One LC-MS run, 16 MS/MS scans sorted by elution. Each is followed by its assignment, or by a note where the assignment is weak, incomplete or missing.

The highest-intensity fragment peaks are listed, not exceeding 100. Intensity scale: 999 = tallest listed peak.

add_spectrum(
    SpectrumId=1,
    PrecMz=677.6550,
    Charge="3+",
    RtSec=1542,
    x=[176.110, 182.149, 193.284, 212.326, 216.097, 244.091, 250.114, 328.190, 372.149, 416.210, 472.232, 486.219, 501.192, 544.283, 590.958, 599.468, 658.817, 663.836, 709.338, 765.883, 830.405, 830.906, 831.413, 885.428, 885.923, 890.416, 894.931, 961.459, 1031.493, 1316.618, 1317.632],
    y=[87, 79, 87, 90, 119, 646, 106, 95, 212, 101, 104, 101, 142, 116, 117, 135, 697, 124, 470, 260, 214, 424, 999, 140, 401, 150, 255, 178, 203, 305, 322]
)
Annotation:
831.413: y7
416.210: y7++
1031.493: y9 +AE
1316.618: y12 +PST
658.817: y12++
709.338: y13++ +T
765.883: y14++ +L
830.405: y15++ +E
244.091: b2 +DQ
372.149: b3 +Q
501.192: b4 +E
885.428: y16-H2O++
885.923: y16-NH3++
216.097: a2
486.219: int(PSTAE)
830.906: y15++ 13C
1317.632: y12 13C
Top hit: DQQELTPSTAEPSDQKEK [90%]
PTMs: none
Formula: C83H135N23O36
Bond coverage: 7 of 17
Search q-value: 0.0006
From protein: Microtubule-associated protein 2 (MAP2, P11137)
Location: 163-180
Taxon: Homo sapiens
Measured neutral mass: 2029.943 Da
Order not shown by the fragments: D1-Q2, P7-T9, A10-E11, P12-K18

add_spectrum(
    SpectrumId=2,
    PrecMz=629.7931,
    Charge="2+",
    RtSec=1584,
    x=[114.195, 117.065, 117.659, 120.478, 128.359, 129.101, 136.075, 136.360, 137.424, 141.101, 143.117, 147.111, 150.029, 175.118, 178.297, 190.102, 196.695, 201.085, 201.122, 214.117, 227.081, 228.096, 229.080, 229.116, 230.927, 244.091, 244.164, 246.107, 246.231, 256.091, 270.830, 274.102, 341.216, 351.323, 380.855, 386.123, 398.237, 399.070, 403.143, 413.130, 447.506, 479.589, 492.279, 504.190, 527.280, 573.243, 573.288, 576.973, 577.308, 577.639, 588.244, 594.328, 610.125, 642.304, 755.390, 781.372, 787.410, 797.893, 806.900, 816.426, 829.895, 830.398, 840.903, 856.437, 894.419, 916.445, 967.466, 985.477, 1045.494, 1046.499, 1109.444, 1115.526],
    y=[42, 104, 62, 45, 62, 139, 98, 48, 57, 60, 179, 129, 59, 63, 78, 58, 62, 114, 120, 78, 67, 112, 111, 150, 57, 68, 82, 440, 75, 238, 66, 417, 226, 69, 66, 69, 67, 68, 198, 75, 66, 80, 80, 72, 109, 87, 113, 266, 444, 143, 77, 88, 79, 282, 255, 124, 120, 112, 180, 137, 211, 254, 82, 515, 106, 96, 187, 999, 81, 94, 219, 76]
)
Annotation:
147.111: y1 +K
244.164: y2 +P
341.216: y3 +P
398.237: y4 +G
527.280: y5 +E
642.304: y6 +D
755.390: y7 +L
856.437: y8 +T
985.477: y9 +E
274.102: b2 +(cam)-SE
403.143: b3 +E
504.190: b4 +T
129.101: y1-H2O
967.466: y9-H2O
256.091: b2-H2O
117.065: a1
246.107: a2
201.122: int(LD-CO)
229.116: int(LD)
Top hit: (cam)-SEETLDEGPPK [55%]; alternatively SE(cam)ETLDEGPPK [10%]
Same sequence; the site is what is uncertain.
Measured neutral mass: 1257.572 Da

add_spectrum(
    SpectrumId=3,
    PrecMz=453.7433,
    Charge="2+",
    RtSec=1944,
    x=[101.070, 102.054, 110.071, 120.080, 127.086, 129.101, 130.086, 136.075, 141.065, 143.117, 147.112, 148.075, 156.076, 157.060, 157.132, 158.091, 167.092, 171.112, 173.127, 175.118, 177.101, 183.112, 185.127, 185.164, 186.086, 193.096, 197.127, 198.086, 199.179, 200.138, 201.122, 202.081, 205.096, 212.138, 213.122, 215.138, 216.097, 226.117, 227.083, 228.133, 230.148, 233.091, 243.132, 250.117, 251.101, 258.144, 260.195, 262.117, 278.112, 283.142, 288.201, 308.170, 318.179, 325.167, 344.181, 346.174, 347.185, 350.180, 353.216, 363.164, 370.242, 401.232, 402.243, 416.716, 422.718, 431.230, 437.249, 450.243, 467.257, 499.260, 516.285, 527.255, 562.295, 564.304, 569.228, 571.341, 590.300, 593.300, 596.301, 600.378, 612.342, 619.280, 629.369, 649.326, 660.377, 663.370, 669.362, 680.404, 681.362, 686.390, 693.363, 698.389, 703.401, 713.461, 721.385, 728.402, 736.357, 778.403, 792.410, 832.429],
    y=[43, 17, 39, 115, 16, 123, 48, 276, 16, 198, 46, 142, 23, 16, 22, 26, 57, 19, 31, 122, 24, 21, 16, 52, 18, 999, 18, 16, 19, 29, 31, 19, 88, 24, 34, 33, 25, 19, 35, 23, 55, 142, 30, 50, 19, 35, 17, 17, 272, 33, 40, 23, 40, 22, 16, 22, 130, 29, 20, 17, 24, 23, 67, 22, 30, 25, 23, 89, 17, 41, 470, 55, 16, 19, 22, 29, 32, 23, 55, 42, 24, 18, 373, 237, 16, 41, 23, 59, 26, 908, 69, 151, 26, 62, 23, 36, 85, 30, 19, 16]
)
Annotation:
175.118: y1 +R
288.201: y2 +I
402.243: y3 +N
516.285: y4 +N
629.369: y5 +I
686.390: y6 +G
278.112: b2 +(cam)-YG
619.280: b5 +INN
158.091: y1-NH3
499.260: y4-NH3
612.342: y5-NH3
669.362: y6-NH3
193.096: a1
250.117: a2
143.117: int(GI-CO)
171.112: int(GI)
200.138: int(IN-CO)
228.133: int(IN)
136.075: imm(Y)
Top hit: (cam)-YGINNIR [85%]
PTMs: carbamidomethylation on the N-terminus
Formula: C39H63N13O12
Bond coverage: 6 of 6
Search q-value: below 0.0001
From protein: Phenylalanine--tRNA ligase alpha subunit (FARSA, Q9Y285)
Location: 469-475
Taxon: Homo sapiens
Measured neutral mass: 905.472 Da
Order not shown by the fragments: none

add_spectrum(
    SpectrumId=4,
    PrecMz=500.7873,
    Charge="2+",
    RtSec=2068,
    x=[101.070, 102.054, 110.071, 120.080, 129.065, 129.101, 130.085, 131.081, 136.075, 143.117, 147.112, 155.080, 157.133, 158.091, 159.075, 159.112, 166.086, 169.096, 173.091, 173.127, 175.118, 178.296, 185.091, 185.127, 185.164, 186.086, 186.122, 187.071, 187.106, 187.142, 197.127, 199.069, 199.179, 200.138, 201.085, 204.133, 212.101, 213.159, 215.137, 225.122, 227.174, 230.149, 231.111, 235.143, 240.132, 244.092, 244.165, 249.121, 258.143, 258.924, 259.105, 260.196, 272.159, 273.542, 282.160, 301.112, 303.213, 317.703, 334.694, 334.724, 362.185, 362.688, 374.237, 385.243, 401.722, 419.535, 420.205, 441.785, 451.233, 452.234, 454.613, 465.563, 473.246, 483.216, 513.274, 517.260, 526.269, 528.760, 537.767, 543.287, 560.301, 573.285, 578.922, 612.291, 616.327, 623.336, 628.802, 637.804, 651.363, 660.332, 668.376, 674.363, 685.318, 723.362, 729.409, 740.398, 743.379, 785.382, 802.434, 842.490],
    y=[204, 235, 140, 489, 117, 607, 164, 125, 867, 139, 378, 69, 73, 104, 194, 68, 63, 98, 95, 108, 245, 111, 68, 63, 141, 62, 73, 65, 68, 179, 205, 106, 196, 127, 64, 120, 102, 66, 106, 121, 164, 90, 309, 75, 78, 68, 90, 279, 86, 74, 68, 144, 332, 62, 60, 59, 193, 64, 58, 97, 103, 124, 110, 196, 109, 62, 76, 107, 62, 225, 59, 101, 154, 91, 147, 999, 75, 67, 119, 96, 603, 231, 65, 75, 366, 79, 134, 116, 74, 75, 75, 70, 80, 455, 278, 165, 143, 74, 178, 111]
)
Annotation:
147.112: y1 +K
420.205: y3 +SE(cam)
517.260: y4 +P
616.327: y5 +V
729.409: y6 +L
842.490: y7 +I
159.075: b2 +SA
272.159: b3 +I
385.243: b4 +L
129.101: y1-H2O
130.085: y1-NH3
131.081: a2
244.165: a3
Top hit: SAILVPSE(cam)K [60%]
Measured neutral mass: 999.560 Da

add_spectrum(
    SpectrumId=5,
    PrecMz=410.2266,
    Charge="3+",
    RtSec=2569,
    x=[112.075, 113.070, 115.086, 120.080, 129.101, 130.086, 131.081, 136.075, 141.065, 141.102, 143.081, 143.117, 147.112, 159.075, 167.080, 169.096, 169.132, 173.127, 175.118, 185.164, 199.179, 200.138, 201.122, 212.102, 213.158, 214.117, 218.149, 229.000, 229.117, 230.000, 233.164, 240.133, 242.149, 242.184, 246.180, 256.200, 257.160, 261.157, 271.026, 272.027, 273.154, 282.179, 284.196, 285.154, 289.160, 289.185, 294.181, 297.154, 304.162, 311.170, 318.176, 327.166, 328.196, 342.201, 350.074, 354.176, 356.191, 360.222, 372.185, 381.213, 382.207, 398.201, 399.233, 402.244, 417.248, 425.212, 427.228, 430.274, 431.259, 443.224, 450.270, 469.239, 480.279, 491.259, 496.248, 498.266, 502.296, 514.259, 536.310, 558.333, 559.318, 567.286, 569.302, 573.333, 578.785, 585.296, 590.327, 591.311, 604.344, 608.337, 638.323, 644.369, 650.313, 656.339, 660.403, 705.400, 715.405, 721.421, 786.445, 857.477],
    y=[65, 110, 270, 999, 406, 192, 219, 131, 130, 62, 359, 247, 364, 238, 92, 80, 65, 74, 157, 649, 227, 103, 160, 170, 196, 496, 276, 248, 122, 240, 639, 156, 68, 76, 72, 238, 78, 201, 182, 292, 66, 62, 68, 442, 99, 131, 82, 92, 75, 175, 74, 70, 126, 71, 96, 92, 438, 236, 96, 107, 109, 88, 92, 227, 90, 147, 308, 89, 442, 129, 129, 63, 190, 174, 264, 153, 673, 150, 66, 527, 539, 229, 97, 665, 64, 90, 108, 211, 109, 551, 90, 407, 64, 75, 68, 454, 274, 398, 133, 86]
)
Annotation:
147.112: y1 +K
573.333: y5
644.369: y6 +A
715.405: y7 +A
786.445: y8 +A
443.224: b4
514.259: b5 +A
585.296: b6 +A
656.339: b7 +A
130.086: y1-NH3
242.184: y2-H2O
311.170: b3-H2O
425.212: b4-H2O
496.248: b5-H2O
567.286: b6-H2O
638.323: b7-H2O
129.101: a1
200.138: a2
Top hit: (cam)-VATNAAAQNAIK [35%]
Measured neutral mass: 1227.658 Da

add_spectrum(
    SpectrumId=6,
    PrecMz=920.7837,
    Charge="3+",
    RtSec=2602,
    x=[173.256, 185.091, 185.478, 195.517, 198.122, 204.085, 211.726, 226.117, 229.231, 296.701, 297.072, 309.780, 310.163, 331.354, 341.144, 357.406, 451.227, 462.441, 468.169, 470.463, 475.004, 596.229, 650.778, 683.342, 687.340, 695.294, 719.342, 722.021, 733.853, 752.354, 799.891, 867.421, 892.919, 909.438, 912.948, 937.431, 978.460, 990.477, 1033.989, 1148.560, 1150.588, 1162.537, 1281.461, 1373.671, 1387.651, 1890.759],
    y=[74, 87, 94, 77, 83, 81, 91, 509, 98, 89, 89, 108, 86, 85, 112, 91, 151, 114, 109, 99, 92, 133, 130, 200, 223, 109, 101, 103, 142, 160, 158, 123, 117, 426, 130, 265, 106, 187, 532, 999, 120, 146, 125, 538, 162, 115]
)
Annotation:
683.342: y6
909.438: y8 +PE
1148.560: y11 +PAA
1373.671: y13 +PQ
687.340: y13++
799.891: y15++ +PQ
937.431: b9
1162.537: b11 +PQ
1387.651: b13 +PQ
451.227: int(QPQP)
Top hit: (cam)-GAPEPAQTQPQPQPQPAAPEGPEQPR [20%]; alternatively GAPE(cam)PAQTQPQPQPQPAAPEGPEQPR [15%]
Same sequence; the site is what is uncertain.
Measured neutral mass: 2759.329 Da

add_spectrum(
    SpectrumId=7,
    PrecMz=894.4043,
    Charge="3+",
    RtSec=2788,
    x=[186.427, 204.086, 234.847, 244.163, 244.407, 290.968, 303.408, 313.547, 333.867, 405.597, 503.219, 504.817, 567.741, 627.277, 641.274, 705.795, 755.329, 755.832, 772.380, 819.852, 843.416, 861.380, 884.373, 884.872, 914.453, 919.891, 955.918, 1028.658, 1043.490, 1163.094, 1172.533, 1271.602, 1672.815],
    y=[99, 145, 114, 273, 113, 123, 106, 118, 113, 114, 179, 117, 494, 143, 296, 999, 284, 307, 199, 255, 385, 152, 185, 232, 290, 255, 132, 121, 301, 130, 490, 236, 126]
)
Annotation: no ion series assigned
Top hit: unknown
Measured neutral mass: 2680.191 Da

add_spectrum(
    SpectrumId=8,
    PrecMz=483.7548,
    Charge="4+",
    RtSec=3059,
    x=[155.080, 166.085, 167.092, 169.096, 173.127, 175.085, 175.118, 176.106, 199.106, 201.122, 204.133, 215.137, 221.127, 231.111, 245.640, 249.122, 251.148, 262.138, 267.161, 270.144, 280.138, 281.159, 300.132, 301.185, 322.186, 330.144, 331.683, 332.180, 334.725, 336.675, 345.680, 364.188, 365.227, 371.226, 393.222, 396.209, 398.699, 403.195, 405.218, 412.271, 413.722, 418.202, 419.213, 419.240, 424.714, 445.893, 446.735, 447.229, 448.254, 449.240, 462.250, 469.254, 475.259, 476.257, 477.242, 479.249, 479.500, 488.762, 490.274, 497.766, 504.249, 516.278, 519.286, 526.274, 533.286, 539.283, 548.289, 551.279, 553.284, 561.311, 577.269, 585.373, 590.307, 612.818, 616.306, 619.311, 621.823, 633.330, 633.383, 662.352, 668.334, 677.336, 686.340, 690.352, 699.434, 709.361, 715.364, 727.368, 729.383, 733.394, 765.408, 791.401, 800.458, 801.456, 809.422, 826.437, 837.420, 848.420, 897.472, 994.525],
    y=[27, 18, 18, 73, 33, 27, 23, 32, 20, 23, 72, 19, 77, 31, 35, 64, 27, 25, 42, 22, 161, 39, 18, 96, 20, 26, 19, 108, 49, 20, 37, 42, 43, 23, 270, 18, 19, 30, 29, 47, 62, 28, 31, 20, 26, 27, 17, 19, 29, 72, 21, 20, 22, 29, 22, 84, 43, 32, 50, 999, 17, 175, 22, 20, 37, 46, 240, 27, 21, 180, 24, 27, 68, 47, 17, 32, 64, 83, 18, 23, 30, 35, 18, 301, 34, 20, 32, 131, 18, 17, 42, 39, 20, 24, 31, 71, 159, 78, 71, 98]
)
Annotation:
175.118: y1 +R
662.352: y5
331.683: y5++
809.422: y6 +F
405.218: y6++
727.368: b7
364.188: b7++
826.437: b8 +V
413.722: b8++
994.525: b10 +PA
497.766: b10++
396.209: y6-H2O++
709.361: b7-H2O
488.762: b10-H2O++
553.284: b11-H2O++
215.137: a2
479.249: p-H2O++++
479.500: p-NH3++++
Top hit: LERAEAGVPAEFSIWTR [85%]
PTMs: none
Formula: C87H134N24O26
Bond coverage: 6 of 16
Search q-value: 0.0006
From protein: Filamin-A (FLNA, P21333)
Location: 2248-2264
Taxon: Homo sapiens
Measured neutral mass: 1930.990 Da
Order not shown by the fragments: L1-G7, P9-A10, S13-T16

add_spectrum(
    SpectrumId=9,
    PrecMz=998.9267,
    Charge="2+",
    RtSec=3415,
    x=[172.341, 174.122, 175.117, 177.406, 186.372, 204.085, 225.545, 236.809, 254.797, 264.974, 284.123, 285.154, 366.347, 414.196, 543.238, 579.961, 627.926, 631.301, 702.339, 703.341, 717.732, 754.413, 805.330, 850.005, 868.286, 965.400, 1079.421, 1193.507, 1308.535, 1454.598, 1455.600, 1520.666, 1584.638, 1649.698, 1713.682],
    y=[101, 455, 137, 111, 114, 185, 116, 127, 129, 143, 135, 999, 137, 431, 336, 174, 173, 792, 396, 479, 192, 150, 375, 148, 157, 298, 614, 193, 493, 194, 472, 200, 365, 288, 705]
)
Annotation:
175.117: y1 +R
631.301: y5
702.339: y6 +A
1079.421: y9 +DM(ox)D
1454.598: y12 +FDI
285.154: b2 +(cam)-VQ
414.196: b3 +E
543.238: b4 +E
805.330: b6 +FD
284.123: int(DAP)
Top hit: (cam)-VQEEFDIDM(ox)DAPETER [75%]
Measured neutral mass: 1995.839 Da

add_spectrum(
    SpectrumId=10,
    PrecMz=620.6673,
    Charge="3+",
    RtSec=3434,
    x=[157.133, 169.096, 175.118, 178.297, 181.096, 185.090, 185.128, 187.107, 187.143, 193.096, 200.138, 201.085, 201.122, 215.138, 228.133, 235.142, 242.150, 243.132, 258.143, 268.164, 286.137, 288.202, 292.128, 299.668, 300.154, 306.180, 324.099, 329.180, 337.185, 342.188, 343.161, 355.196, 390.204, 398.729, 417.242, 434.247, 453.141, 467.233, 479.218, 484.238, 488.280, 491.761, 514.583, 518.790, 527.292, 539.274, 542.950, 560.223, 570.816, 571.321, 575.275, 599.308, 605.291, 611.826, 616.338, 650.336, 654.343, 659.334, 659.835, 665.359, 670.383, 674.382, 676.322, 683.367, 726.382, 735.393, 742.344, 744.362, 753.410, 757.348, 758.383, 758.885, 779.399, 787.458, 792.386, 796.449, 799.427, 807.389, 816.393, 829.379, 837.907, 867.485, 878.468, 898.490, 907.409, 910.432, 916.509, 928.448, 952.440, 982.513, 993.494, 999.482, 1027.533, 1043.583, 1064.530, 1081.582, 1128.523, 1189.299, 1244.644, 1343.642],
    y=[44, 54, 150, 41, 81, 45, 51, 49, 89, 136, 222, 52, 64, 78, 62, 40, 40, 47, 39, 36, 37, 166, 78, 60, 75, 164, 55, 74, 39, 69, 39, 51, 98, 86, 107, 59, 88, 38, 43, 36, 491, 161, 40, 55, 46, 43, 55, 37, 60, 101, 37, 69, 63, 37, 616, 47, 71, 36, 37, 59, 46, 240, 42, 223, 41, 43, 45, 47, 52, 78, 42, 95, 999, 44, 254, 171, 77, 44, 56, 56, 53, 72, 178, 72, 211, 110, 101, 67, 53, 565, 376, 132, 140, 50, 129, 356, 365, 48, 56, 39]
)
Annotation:
175.118: y1 +R
288.202: y2 +L
417.242: y3 +E
488.280: y4 +A
616.338: y5 +Q
779.399: y6 +Y
390.204: y6++
878.468: y7 +V
993.494: y8 +D
1064.530: y9 +A
200.138: b2 +AK
329.180: b3 +E
683.367: b6 +PTK(fo)
342.188: b6++
796.449: b7 +L
398.729: b7++
867.485: b8 +A
434.247: b8++
982.513: b9 +D
491.761: b9++
1081.582: b10 +V
1244.644: b11 +Y
599.308: y5-NH3
299.668: y5-H2O++
665.359: b6-H2O
157.133: int(LA-CO)
185.128: int(LA)
201.085: int(AE)
215.138: int(EL-CO)
243.132: int(EL)
258.143: int(KE)
286.137: int(ADV)
292.128: int(YQ)
300.154: int(LAD)
337.185: int(KEP-H2O)
355.196: int(KEP)
484.238: int(EPTK(fo))
654.343: int(PTK(fo)LAD)
Top hit: AKEPTK(fo)LADVYQAELR [90%]
PTMs: formylation on K6
Formula: C82H134N22O27
Bond coverage: 12 of 15
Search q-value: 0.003
From protein: Glial fibrillary acidic protein (GFAP, P14136)
Location: 106-121
Taxon: Homo sapiens
Measured neutral mass: 1858.980 Da
Order not shown by the fragments: A1-K2, P4-K6

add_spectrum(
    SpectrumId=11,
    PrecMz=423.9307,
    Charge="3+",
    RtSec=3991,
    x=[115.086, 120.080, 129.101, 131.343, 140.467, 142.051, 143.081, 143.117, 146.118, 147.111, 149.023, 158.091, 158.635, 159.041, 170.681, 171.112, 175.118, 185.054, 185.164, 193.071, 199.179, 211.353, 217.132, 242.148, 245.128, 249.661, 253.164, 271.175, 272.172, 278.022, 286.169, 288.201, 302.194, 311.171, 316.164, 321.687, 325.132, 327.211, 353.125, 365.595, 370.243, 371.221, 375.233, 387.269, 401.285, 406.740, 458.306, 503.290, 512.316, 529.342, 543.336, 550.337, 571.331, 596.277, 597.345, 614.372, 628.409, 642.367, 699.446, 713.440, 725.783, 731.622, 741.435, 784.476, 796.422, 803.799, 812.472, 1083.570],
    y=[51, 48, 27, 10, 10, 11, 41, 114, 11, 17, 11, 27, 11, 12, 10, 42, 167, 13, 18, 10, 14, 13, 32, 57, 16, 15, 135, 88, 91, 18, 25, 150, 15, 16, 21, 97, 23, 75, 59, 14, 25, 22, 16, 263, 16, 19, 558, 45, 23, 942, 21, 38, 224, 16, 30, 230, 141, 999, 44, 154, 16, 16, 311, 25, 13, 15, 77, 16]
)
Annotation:
175.118: y1 +R
288.201: y2 +L
387.269: y3 +V
458.306: y4 +A
529.342: y5 +A
628.409: y6 +V
699.446: y7 +A
550.337: y10++ +RPF
171.112: b1 +(cam)-I
327.211: b2 +R
571.331: b4 +PF
286.169: b4++
642.367: b5 +A
321.687: b5++
741.435: b6 +V
371.221: b6++
812.472: b7 +A
406.740: b7++
158.091: y1-NH3
271.175: y2-NH3
370.243: y3-NH3
512.316: y5-NH3
143.117: a1
543.336: a4
614.372: a5
713.440: a6
784.476: a7
115.086: int(AA-CO)
143.081: int(AA)
217.132: int(PF-CO)
242.148: int(AVA)
245.128: int(PF)
316.164: int(PFA)
120.080: imm(F)
Top hit: (cam)-IRPFAVAAVLR [90%]
PTMs: carbamidomethylation on the N-terminus
Formula: C59H100N18O13
Bond coverage: 9 of 10
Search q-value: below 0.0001
From protein: Phenylalanine--tRNA ligase beta subunit (FARSB, Q9NSD9)
Location: 117-127
Taxon: Homo sapiens
Measured neutral mass: 1268.770 Da
Order not shown by the fragments: P3-F4

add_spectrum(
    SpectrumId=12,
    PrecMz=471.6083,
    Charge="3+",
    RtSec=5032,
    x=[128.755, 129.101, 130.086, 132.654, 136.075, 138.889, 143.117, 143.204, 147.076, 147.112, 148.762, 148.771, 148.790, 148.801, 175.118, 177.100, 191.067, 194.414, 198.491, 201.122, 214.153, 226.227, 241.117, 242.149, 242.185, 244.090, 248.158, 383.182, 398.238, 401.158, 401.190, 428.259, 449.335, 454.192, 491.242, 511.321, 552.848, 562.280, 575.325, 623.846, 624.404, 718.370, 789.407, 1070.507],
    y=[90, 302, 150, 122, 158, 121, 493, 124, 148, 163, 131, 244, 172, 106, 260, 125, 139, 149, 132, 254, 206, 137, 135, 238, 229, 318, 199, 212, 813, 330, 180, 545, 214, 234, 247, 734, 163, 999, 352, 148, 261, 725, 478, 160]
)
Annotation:
147.112: y1 +K
248.158: y2 +T
491.242: y4 +DQ
562.280: y5 +A
718.370: y7 +GV
789.407: y8 +A
398.238: b3 +(cam)-IVQ
511.321: b4 +L
624.404: b5 +L
129.101: y1-H2O
130.086: y1-NH3
143.117: a1
242.185: a2
214.153: int(QL-CO)
242.149: int(QL)
244.090: int(DQ)
Top hit: (cam)-IVQLLAGVADQTK [75%]
Measured neutral mass: 1411.803 Da

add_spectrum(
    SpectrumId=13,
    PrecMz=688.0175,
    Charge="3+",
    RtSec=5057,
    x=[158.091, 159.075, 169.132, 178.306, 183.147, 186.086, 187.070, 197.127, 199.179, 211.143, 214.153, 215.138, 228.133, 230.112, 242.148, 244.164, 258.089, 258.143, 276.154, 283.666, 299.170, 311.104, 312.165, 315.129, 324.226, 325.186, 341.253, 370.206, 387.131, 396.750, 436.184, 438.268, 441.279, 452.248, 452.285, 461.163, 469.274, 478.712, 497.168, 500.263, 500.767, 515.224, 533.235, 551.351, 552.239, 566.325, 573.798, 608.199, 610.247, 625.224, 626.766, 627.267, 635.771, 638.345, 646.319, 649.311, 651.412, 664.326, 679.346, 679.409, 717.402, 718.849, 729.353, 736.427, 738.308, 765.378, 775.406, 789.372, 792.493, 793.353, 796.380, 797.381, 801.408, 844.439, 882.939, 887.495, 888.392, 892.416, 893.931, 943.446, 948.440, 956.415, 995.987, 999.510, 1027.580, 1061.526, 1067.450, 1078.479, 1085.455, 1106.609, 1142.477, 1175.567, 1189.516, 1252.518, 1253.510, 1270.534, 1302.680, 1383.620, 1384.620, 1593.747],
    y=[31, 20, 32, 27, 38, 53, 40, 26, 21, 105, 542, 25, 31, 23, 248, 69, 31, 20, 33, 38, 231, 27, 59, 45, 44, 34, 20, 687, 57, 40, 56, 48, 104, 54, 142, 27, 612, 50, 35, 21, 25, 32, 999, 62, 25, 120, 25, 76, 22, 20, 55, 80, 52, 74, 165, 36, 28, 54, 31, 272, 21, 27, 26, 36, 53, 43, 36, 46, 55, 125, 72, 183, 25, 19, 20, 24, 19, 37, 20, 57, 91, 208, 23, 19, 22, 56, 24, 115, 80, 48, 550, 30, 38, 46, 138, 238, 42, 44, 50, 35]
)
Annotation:
276.154: y2 +EK
436.184: y3 +C(cam)
533.235: y4 +P
646.319: y5 +I
793.353: y6 +M(ox)
956.415: y7 +Y
478.712: y7++
1085.455: y8 +E
1142.477: y9 +G
1270.534: y10 +Q
635.771: y10++
1383.620: y11 +I
1593.747: y13 +PL
797.381: y13++
242.148: b2 +(cam)-AI
299.170: b3 +G
370.206: b4 +A
469.274: b5 +V
566.325: b6 +P
679.409: b7 +L
792.493: b8 +I
1106.609: b11 +QGE
258.143: y2-H2O
515.224: y4-H2O
729.353: y6-CH4SO
892.416: y7-CH4SO
1067.450: y8-H2O
1078.479: y9-CH4SO
1252.518: y10-H2O
1253.510: y10-NH3
626.766: y10-H2O++
765.378: y13-CH4SO++
214.153: a2
441.279: a5
651.412: a7
158.091: int(QG-CO)
159.075: int(GE-CO)
169.132: int(VP-CO)
183.147: int(PL-CO)
186.086: int(QG)
187.070: int(GE)
197.127: int(VP)
211.143: int(PL)
228.133: int(GAV)
258.089: int(PC(cam))
311.104: int(YM(ox))
315.129: int(QGE)
324.226: int(PLI)
325.186: int(GAVP)
387.131: int(PC(cam)E)
452.285: int(PLIQ)
497.168: int(GEYM(ox))
638.345: int(PLIQGE)
627.267: y10-H2O++ 13C
1384.620: y11 13C
Top hit: (cam)-AIGAVPLIQGEYM(ox)IPC(cam)EK [70%]
Measured neutral mass: 2061.031 Da

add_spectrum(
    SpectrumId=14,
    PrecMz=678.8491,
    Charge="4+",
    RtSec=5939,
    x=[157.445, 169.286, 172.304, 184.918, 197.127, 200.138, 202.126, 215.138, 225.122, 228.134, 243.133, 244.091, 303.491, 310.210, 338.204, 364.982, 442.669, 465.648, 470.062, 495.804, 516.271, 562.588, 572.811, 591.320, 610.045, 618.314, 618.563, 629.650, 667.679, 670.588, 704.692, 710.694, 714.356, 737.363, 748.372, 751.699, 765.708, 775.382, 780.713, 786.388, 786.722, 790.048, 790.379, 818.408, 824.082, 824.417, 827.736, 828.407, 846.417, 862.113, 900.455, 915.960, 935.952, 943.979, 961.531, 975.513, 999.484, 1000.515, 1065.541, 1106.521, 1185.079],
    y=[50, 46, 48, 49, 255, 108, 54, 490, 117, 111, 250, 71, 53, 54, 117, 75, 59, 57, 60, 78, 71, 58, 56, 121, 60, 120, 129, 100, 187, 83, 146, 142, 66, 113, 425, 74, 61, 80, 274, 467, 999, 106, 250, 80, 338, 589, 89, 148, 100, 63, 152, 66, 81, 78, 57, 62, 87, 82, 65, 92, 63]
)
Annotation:
846.417: y7
516.271: y8++ +K(cam)
572.811: y9++ +I
900.455: y14++
943.979: y15++ +S
629.650: y15+++
1000.515: y16++ +L
748.372: y18+++ +NE
786.388: y19+++ +N
824.082: y20+++ +I
618.314: y20++++
243.133: b2 +EL
751.699: b18+++
828.407: y7-H2O
225.122: b2-H2O
338.204: b3-H2O
215.138: a2
618.563: y20++++ 13C
786.722: y19+++ 13C
824.417: y20+++ 13C
Top hit: ELINNELSHFLEEIK(cam)EQEVVDK [35%]
Measured neutral mass: 2711.367 Da

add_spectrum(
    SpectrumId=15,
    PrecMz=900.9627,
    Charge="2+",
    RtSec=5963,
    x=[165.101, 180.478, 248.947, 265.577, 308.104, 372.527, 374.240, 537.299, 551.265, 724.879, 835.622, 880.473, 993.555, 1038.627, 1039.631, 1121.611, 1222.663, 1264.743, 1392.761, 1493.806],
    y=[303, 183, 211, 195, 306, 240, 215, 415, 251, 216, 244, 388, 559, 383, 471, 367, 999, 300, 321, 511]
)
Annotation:
537.299: y4
880.473: y7 +ETL
993.555: y8 +I
1121.611: y9 +Q
1222.663: y10 +T
1392.761: y12 +GL
1493.806: y13 +T
308.104: b2 +FC(cam)
Top hit: FC(cam)TGLTQIETLFK(fo)SK [80%]; alternatively FC(cam)TGLTQIETLFKSK(fo) [10%]
Same sequence; the site is what is uncertain.
From protein: Creatine kinase B-type (CKB, P12277)
Location: 253-267
Taxon: Homo sapiens
Measured neutral mass: 1799.911 Da

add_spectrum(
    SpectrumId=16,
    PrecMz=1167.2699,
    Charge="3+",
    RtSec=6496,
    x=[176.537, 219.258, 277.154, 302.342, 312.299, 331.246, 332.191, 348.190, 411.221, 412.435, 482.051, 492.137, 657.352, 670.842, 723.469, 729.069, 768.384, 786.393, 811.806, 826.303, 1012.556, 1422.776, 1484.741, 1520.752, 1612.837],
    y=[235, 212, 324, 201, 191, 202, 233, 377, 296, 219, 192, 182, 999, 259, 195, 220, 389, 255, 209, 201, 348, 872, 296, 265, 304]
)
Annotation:
332.191: y2 +QK(cam)
657.352: y5 +PID
786.393: y6 +E
1012.556: y8 +LL
1422.776: y12
1484.741: y26++
277.154: b2 +YI
348.190: b3 +A
768.384: y6-H2O
411.221: int(EPAL)
Top hit: YIAIASTTVETTDPEKEVEPALELLEPIDQK(cam) [25%]; alternatively YIAIASTTVETTDPEKEVEPALELLEPID(cam)QK [10%]
Same sequence; the site is what is uncertain.
Measured neutral mass: 3498.788 Da

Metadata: This one is from Homo sapiens. The proteins were cleaved with trypsin. Fragmentation by HCD; spectra measured on Orbitrap Fusion Lumos.